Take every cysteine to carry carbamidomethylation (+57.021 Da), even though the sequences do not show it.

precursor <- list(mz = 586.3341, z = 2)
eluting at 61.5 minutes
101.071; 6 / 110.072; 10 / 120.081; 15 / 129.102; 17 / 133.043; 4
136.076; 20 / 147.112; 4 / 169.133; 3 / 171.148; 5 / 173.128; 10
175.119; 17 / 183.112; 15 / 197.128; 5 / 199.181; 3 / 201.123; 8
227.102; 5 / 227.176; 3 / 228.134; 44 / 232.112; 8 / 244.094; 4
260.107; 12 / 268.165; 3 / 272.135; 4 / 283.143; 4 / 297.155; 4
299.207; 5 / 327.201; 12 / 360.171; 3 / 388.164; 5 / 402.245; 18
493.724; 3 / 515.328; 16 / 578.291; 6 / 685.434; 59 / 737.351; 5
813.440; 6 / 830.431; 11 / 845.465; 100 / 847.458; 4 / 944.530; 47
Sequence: GAVVCVAILNR
Conf.: high, 99%
Not ruled out: none found
Calculated monoisotopic mass: 1170.6543 Da | Backbone bonds with an ion: 6 of 10 | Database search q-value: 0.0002 | Species: Drosophila melanogaster | Measured neutral mass: 1170.654 Da | Stretches of unproven order: G1-V3, V6-A7, L9-N10
Peak assignments:
101.071; 6 "a2" / 110.072; 10 "n/a" / 120.081; 15 "n/a" / 129.102; 17 "n/a" / 133.043; 4 "immonium C(cam)"
136.076; 20 "n/a" / 147.112; 4 "n/a" / 169.133; 3 "n/a" / 171.148; 5 "n/a" / 173.128; 10 "n/a"
175.119; 17 "y1" / 183.112; 15 "n/a" / 197.128; 5 "n/a" / 199.181; 3 "IL-CO internal" / 201.123; 8 "n/a"
227.102; 5 "n/a" / 227.176; 3 "IL internal" / 228.134; 44 "b3" / 232.112; 8 "VC-CO internal" / 244.094; 4 "n/a"
260.107; 12 "VC internal" / 268.165; 3 "n/a" / 272.135; 4 "y2-NH3" / 283.143; 4 "n/a" / 297.155; 4 "n/a"
299.207; 5 "a4" / 327.201; 12 "b4" / 360.171; 3 "n/a" / 388.164; 5 "n/a" / 402.245; 18 "y3"
493.724; 3 "n/a" / 515.328; 16 "y4" / 578.291; 6 "n/a" / 685.434; 59 "y6" / 737.351; 5 "n/a"
813.440; 6 "n/a" / 830.431; 11 "n/a" / 845.465; 100 "y7" / 847.458; 4 "n/a" / 944.530; 47 "y8"

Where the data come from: Species sampled: Drosophila melanogaster. Conditions of this sample: strain: w1118; material: sperm from seminal vesicles; time: 7 days old; medium: cornmeal medium. The peptides come from proteins digested with trypsin. Source instrument: Q Exactive.